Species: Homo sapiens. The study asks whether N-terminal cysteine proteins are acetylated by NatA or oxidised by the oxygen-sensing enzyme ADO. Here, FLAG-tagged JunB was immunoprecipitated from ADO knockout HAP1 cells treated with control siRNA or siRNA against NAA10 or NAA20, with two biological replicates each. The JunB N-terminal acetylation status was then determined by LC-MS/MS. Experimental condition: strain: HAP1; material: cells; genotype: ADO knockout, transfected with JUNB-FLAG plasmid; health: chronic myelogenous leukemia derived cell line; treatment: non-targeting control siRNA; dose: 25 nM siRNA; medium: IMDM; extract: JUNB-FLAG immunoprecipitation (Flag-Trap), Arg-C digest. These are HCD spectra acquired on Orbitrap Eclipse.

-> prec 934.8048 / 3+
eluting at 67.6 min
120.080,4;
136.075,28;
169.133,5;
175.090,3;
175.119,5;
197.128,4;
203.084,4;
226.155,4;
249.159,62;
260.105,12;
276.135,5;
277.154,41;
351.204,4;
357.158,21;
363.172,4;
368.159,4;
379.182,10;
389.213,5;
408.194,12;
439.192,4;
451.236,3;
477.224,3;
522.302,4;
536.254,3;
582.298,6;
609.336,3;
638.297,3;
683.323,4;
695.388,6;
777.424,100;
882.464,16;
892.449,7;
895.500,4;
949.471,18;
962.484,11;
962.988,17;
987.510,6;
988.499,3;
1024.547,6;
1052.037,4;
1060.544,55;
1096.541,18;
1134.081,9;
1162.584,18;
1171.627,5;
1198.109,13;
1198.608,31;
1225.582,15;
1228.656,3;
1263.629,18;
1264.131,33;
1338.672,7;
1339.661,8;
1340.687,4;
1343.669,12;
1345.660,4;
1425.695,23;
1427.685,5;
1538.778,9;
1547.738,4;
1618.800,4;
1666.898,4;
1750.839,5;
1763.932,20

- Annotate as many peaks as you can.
  120.080,imm(F)
136.075,imm(Y)
169.133,int(PV-CO)
175.090,int(MA-CO)
175.119,y1+
197.128,int(PV)
203.084,int(MA)
226.155,int(PK)
249.159,a2+
260.105,int(VC(cam))
276.135,int(AGF)
277.154,b2+
357.158,int(PVC(cam))
389.213,y7++
408.194,b3+
522.302,y4+
536.254,b5+
609.336,y5+
683.323,b6+
695.388,int(PVC(cam)PKL)
777.424,y7+
882.464,y16++
892.449,y8+
949.471,y9+
962.484,y17++
962.988,y17++ 13C
1052.037,y19-NH3++
1060.544,y19++
1096.541,y10+
1134.081,y20++
1162.584,y21++
1198.109,y22++
1198.608,y22++ 13C
1225.582,y11+
1263.629,y23++
1264.131,y23++ 13C
1338.672,y12+
1425.695,y13+
1538.778,y14+
1763.932,y16+

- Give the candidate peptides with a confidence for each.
  YIMAGFPVC(cam)PKLSLEFGDPASSLFR
Confidence: near certain